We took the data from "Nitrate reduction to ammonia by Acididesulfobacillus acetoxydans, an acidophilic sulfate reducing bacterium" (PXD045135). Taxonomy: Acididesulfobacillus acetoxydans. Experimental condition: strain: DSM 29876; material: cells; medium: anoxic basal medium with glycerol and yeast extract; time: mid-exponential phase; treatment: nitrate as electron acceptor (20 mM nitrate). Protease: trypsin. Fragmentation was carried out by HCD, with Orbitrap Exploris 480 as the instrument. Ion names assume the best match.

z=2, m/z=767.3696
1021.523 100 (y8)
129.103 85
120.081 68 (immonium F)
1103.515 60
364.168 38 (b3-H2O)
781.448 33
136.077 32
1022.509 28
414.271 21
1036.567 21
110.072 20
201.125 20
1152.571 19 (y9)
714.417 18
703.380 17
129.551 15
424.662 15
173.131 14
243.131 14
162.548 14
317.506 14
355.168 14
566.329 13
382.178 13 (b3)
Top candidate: FSFMPTVSEFWR
How sure: tentative
Precursor neutral mass: 1532.725 Da